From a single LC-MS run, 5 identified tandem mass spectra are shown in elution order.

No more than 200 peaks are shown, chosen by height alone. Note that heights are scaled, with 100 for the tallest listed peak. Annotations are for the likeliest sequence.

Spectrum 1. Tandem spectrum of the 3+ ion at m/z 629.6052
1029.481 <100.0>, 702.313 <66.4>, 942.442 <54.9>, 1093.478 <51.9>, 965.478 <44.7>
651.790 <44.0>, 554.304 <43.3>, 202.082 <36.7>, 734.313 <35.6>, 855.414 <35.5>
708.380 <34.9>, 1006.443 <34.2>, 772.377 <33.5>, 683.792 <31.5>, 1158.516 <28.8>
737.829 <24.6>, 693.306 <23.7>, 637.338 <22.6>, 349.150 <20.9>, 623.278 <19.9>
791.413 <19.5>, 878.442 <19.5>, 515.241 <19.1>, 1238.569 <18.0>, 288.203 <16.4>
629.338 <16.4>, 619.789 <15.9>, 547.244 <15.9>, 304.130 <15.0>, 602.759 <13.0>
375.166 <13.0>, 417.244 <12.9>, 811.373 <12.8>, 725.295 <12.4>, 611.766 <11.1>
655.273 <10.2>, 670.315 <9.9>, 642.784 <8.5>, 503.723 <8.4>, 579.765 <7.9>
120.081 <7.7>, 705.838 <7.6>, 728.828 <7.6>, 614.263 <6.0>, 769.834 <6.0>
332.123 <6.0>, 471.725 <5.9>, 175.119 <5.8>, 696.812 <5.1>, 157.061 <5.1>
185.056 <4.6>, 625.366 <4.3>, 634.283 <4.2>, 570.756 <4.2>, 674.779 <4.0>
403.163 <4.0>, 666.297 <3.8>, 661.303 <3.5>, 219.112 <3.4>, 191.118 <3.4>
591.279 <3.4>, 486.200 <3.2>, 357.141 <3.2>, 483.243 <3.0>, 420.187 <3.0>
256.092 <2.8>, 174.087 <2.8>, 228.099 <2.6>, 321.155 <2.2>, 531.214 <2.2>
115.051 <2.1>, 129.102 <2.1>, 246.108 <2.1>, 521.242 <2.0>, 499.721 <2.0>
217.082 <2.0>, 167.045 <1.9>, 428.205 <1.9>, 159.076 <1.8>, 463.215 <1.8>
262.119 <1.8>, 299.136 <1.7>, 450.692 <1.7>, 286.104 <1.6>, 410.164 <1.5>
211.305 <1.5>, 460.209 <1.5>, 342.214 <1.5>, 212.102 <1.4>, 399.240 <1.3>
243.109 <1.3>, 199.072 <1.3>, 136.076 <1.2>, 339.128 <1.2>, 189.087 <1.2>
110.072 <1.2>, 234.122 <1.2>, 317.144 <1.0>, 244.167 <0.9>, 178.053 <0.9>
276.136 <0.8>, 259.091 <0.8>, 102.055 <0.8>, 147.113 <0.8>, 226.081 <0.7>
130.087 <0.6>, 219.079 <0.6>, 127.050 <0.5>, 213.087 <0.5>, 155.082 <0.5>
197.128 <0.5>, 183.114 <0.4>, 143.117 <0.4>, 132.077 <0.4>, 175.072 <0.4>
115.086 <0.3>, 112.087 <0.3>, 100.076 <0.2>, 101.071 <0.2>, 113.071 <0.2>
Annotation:
175.119: y1 +R
288.203: y2 +I
417.244: y3 +E
554.304: y4 +H
772.377: y6 +AM[Oxidation]
460.209: y7++ +M[Oxidation]
1006.443: y8 +S
503.723: y8++
1093.478: y9 +S
547.244: y9++
611.766: y10++ +E
655.273: y11++ +S
683.792: y12++ +G
734.313: y13++ +T
769.834: y14++ +A
202.082: b2 +SN
349.150: b3 +F
420.187: b4 +A
399.240: y3-H2O
637.338: y5-CH4SO
708.380: y6-CH4SO
855.414: y7-CH4SO
942.442: y8-CH4SO
471.725: y8-CH4SO++
1029.481: y9-CH4SO
515.241: y9-CH4SO++
1158.516: y10-CH4SO
579.765: y10-CH4SO++
602.759: y10-H2O++
623.278: y11-CH4SO++
651.790: y12-CH4SO++
674.779: y12-H2O++
702.313: y13-CH4SO++
737.829: y14-CH4SO++
185.056: b2-NH3
332.123: b3-NH3
403.163: b4-NH3
174.087: a2
321.155: a3
228.099: TGS-H2O internal
246.108: TGS internal
317.144: ATGS internal
102.055: immonium E
110.072: immonium H
112.087: immonium R-NH3
120.081: immonium F
First choice: SNFATGSESSM[Oxidation]AM[Oxidation]HEIR [0.99]
Mods: oxidation on M11 and oxidation on M13; Formula: C75H119N23O30S2; Matched intensity: 72%; Order not fixed by the main ion series: S1-N2, A12-M13

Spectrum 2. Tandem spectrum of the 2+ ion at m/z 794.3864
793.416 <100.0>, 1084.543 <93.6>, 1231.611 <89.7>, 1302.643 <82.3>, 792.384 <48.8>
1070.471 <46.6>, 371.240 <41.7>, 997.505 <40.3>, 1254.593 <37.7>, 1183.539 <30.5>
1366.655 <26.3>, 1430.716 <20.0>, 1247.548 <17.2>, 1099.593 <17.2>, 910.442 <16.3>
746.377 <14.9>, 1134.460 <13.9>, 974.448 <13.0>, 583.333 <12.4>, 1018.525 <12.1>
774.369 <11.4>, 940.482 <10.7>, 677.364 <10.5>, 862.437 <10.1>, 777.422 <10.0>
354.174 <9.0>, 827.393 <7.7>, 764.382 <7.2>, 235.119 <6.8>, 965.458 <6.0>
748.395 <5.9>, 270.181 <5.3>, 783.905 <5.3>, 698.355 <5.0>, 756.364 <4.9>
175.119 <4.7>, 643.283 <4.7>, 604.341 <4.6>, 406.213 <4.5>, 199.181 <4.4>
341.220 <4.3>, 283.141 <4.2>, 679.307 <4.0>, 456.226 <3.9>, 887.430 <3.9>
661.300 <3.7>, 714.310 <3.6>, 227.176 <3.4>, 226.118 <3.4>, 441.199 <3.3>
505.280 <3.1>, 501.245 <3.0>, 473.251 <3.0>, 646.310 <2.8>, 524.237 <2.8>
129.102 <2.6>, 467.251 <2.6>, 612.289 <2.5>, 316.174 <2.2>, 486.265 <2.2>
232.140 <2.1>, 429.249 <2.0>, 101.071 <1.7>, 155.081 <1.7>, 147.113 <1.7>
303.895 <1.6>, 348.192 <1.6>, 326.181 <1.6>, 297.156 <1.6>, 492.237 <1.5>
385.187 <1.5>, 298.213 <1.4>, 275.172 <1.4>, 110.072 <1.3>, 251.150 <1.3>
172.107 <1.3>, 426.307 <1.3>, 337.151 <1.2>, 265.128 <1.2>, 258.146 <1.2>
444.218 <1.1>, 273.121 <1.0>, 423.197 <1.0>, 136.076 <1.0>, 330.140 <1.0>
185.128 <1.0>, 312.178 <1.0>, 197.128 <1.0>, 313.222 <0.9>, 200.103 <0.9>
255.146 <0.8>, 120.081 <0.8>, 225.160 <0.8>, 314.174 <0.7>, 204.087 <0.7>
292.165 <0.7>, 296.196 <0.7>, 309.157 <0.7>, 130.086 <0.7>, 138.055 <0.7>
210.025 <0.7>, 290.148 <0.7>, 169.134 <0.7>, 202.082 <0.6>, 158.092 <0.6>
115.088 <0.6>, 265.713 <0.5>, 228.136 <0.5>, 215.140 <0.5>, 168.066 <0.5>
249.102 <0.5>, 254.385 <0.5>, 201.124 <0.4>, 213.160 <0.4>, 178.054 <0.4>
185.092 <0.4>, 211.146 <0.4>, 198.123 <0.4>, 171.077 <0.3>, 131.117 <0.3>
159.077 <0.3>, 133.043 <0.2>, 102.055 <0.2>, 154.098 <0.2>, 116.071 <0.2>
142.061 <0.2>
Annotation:
175.119: y1 +R
312.178: y2 +H
583.333: y5 +GTL
698.355: y6 +D
827.393: y7 +E
974.448: y8 +M[Oxidation]
1134.460: y9 +C[Carbamidomethyl]
1247.548: y10 +L
270.181: b3 +GVI
341.220: b4 +A
158.092: y1-NH3
910.442: y8-CH4SO
1070.471: y9-CH4SO
1254.593: y11-CH4SO
129.102: a2
313.222: a4
102.055: immonium E
110.072: immonium H
133.043: immonium C(cam)
First choice: GVIALC[Carbamidomethyl]M[Oxidation]EDGTLHR [0.90]
Mods: carbamidomethylation on C6 and oxidation on M7; Formula: C65H110N20O22S2; Matched intensity: 18%; Order not fixed by the main ion series: G1-I3, G10-L12

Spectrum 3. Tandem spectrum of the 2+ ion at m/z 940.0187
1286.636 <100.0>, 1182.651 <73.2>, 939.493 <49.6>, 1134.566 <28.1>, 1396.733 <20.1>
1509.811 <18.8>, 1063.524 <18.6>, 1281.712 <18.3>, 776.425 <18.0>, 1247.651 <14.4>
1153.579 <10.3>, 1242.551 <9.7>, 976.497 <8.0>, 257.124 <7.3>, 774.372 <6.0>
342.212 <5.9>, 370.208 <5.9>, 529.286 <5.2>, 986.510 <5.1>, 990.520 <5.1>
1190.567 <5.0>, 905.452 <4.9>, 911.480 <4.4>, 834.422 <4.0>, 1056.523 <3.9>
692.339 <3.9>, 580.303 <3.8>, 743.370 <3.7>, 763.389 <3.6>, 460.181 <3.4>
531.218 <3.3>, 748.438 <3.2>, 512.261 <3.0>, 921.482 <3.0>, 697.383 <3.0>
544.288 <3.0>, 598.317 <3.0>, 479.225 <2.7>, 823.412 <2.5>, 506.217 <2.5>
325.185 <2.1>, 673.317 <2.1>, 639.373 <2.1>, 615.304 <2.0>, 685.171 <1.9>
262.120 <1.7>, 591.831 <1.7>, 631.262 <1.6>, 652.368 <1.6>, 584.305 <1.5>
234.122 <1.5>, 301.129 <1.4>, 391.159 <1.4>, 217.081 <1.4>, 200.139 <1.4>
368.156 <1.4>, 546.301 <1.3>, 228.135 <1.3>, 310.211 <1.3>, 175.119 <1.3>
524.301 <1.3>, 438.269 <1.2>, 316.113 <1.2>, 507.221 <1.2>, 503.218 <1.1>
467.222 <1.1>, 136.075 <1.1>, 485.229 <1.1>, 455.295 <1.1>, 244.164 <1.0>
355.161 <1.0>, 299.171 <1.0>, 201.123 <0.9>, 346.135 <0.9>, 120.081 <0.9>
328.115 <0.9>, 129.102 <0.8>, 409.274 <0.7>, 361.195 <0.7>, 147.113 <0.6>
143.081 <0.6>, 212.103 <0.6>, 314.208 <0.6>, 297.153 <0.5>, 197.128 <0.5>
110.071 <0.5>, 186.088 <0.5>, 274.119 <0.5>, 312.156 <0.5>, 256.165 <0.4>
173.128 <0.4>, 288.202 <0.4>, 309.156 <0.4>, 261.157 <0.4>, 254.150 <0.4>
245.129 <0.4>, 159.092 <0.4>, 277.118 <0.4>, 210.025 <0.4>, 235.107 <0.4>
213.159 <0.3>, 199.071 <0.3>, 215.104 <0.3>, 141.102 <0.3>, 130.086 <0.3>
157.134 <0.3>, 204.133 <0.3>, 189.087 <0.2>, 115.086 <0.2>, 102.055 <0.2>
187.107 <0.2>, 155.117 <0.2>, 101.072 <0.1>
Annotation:
147.113: y1 +K
244.164: y2 +P
544.288: y4 +HY
673.317: y5 +E
774.372: y6 +T
986.510: y8 +LV
1182.651: y10 +PV
591.831: y10++
1281.712: y11 +V
1396.733: y12 +D
1509.811: y13 +L
143.081: b2 +AA
257.124: b3 +N
370.208: b4 +I
598.317: b6 +LD
697.383: b7 +V
129.102: y1-H2O
130.086: y1-NH3
580.303: b6-H2O
776.425: b8-H2O
115.086: a2
342.212: a4
299.171: ANI internal
310.211: PVL internal
312.156: DVP internal
314.208: LVT internal
368.156: TEH internal
467.222: VTEH internal
531.218: TEHY internal
639.373: PVLVTE internal
102.055: immonium E
110.071: immonium H
136.075: immonium Y
First choice: AANILDVPVLVTEHYPK [0.99]
Mods: none; Formula: C87H139N21O25; Matched intensity: 38%; Order not fixed by the main ion series: P8-V9, L10-V11, H14-Y15

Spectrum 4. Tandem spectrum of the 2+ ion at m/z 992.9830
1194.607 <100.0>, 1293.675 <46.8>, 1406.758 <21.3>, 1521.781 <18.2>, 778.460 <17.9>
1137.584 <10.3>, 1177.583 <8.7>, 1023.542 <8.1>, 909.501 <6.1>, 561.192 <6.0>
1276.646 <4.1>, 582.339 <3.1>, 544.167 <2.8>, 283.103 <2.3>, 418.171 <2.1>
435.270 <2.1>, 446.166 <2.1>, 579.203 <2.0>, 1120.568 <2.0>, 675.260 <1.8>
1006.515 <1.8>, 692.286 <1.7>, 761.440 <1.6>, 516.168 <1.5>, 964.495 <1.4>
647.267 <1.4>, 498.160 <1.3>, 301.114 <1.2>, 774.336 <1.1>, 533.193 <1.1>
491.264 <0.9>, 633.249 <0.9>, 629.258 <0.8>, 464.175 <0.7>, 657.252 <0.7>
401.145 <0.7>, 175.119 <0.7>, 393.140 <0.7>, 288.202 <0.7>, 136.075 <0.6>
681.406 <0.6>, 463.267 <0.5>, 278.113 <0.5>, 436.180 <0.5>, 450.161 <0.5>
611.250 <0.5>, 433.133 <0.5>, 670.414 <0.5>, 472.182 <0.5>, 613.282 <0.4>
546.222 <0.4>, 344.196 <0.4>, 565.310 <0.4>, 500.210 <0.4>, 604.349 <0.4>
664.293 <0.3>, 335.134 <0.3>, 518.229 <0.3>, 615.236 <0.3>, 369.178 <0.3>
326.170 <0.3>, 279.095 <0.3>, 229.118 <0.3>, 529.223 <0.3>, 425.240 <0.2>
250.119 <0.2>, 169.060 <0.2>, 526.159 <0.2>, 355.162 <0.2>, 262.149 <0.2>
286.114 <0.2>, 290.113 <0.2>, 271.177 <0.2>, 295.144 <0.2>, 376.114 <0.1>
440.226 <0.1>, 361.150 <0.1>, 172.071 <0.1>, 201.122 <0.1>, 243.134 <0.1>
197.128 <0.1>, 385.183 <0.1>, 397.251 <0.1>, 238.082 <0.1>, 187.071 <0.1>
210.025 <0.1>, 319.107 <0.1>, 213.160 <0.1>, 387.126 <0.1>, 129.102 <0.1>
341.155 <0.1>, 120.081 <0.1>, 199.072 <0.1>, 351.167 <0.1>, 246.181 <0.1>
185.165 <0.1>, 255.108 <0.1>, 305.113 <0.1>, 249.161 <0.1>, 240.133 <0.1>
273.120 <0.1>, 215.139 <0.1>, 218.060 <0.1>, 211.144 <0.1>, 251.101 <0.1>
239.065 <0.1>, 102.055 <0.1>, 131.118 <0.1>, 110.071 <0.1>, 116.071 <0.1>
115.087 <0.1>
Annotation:
175.119: y1 +R
288.202: y2 +I
435.270: y3 +F
582.339: y4 +F
681.406: y5 +V
778.460: y6 +P
909.501: y7 +M
1023.542: y8 +N
1137.584: y9 +N
1194.607: y10 +G
1293.675: y11 +V
1406.758: y12 +L
1521.781: y13 +D
187.071: b2 +EG
301.114: b3 +N
464.175: b4 +Y
579.203: b5 +D
692.286: b6 +L
271.177: y2-NH3
565.310: y4-NH3
1006.515: y8-NH3
1120.568: y9-NH3
1177.583: y10-NH3
1276.646: y11-NH3
169.060: b2-H2O
283.103: b3-H2O
446.166: b4-H2O
561.192: b5-H2O
675.260: b6-NH3
774.336: b7-NH3
102.055: a1
273.120: a3
436.180: a4
664.293: a6
172.071: GN internal
185.165: LV-CO internal
197.128: PV internal
201.122: DL-CO internal
213.160: LV internal
229.118: DL internal
250.119: NY-CO internal
251.101: YD-CO internal
278.113: NY internal
279.095: YD internal
286.114: GNN internal
295.144: FF internal
335.134: GNY internal
344.196: PVF internal
385.183: VGNN internal
393.140: NYD internal
450.161: GNYD internal
491.264: PVFF internal
604.349: PVFFI internal
120.081: immonium F
136.075: immonium Y
First choice: EGNYDLVGNNMPVFFIR [0.99]
Mods: none; Formula: C90H133N23O26S; Matched intensity: 92%; Order not fixed by the main ion series: E1-G2

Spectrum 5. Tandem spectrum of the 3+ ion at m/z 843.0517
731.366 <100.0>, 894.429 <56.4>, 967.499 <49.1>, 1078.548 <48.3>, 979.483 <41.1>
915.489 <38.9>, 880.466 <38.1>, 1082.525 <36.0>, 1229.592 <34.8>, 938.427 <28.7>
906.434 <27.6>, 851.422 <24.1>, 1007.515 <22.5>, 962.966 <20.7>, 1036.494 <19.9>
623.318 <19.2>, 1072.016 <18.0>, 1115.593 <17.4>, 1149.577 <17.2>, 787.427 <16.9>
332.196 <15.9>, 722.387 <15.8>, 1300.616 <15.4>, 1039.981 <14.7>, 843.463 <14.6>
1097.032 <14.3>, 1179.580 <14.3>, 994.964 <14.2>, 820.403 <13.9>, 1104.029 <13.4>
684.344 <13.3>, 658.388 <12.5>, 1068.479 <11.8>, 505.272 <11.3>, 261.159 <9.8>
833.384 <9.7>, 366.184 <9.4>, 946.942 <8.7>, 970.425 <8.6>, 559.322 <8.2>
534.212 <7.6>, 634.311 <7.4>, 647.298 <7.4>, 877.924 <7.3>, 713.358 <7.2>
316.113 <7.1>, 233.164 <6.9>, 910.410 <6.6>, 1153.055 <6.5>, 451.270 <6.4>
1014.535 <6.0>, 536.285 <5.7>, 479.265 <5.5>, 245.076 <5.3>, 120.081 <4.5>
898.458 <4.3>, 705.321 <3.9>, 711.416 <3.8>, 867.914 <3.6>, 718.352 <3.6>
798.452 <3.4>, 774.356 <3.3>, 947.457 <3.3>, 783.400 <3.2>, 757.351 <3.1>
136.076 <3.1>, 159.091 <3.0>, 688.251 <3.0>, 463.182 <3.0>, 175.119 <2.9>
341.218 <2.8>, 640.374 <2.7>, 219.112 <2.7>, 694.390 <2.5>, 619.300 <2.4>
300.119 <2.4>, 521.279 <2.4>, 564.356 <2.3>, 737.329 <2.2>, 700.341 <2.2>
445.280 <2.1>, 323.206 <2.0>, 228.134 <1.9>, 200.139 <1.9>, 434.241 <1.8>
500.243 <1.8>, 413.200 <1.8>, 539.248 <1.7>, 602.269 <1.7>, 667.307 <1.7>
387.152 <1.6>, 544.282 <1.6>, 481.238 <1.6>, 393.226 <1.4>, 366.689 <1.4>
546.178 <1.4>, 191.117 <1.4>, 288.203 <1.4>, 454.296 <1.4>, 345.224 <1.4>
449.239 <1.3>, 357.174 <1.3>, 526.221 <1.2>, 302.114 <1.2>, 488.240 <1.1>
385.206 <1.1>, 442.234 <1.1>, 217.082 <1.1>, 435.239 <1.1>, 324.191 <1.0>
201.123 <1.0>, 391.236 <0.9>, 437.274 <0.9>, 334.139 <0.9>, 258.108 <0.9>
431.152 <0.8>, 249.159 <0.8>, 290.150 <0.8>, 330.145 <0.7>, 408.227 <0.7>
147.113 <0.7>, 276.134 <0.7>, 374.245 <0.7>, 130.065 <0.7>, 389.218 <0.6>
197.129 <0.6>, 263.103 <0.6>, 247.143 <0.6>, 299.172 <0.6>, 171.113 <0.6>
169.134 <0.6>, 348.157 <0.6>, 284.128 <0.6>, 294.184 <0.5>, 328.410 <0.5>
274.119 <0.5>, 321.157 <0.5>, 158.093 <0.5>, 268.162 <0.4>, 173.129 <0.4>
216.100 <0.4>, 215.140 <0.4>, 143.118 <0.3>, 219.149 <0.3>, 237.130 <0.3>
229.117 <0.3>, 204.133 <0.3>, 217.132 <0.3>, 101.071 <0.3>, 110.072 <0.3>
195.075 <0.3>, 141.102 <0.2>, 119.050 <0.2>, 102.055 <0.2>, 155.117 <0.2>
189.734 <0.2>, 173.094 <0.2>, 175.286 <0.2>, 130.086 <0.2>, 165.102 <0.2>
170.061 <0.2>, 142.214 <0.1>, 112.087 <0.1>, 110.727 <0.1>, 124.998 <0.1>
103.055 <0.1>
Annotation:
175.119: y1 +R
505.272: y5
634.311: y6 +E
731.366: y7 +P
366.184: y7++
894.429: y8 +Y
1007.515: y9 +L
1078.548: y10 +A
1149.577: y11 +A
245.076: b2 +DE
316.113: b3 +A
463.182: b4 +F
534.212: b5 +A
647.298: b6 +L
833.384: b7 +W
158.093: y1-NH3
488.240: y5-NH3
713.358: y7-H2O
217.082: a2
290.150: AFA internal
330.145: EAF-H2O internal
332.196: FAL internal
348.157: EAF internal
431.152: WDE internal
546.178: WDED internal
102.055: immonium E
112.087: immonium R-NH3
120.081: immonium F
136.076: immonium Y
159.091: immonium W
366.689: y7++ isotope
First choice: DEAFALWDEDWAALYPEGSVSR [0.99]
Mods: none; Formula: C115H159N27O38; Matched intensity: 31%; Order not fixed by the main ion series: D1-E2, D8-W11, G18-S21

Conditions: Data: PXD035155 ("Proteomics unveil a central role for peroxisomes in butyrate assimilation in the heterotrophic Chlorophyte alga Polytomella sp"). The sample was taken from Polytomella sp. SAG 198.80. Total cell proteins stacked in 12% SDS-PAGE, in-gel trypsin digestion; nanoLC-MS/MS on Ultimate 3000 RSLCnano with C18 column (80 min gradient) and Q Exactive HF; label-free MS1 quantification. Sample details: strain: SAG 198.80; material: cells; medium: HBP medium with butyrate (1 gC/L); time: exponential growth phase. Digestion: trypsin. Measurements were performed with Q Exactive HF as the instrument.